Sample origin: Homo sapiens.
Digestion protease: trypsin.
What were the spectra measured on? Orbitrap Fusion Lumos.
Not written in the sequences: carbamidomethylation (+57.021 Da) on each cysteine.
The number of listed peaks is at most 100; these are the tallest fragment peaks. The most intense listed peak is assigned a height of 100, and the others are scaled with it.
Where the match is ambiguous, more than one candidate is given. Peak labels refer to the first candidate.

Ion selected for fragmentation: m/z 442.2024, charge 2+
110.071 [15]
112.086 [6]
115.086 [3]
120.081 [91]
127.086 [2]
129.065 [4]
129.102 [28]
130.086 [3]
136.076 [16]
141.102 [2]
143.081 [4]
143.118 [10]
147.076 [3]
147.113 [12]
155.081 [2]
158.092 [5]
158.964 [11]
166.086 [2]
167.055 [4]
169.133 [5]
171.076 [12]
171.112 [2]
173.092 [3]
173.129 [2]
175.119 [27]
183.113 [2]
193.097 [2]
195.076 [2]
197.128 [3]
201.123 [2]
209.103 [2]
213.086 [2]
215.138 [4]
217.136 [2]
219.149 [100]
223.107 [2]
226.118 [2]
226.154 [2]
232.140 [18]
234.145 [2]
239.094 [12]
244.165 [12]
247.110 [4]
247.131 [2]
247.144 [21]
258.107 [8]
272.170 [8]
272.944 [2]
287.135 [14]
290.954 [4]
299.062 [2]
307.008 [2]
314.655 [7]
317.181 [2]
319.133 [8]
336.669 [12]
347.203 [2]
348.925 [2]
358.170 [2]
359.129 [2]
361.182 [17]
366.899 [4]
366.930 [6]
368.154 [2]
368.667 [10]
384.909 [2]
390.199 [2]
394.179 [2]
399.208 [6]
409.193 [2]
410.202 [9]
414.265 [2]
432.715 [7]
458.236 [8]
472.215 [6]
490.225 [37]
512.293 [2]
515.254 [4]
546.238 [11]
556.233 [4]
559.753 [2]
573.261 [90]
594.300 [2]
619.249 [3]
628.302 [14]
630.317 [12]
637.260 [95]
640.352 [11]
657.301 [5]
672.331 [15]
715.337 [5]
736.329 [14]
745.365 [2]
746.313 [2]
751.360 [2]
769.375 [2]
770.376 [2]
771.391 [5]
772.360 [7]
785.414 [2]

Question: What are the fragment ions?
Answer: 175.119 -> y1, 232.140 -> y2, 361.182 -> y3, 490.225 -> y4, 637.260 -> y5, 319.133 -> y5^2, 736.329 -> y6, 368.667 -> y6^2, 247.144 -> b2, 394.179 -> b3, 158.092 -> y1-NH3, 472.215 -> y4-H2O, 573.261 -> y5-CH4SO, 619.249 -> y5-H2O, 287.135 -> y5-CH4SO^2, 672.331 -> y6-CH4SO, 336.669 -> y6-CH4SO^2, 219.149 -> a2, 410.202 -> precursor-CH4SO^2, 247.110 -> internal VM[Oxidation], 112.086 -> imm. R-NH3, 120.081 -> imm. F

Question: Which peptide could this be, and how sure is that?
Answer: FVM[Oxidation]EEGR
Certainty: very strong, 99%

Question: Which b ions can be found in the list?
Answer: b2 and b3.

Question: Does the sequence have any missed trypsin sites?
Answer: No missed sites.

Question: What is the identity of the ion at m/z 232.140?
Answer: That's y2 at m/z 232.140, in other words the last 2 residues (GR), charge 1+.

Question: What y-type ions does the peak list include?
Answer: y1, y2, y3, y4, y5 and y6.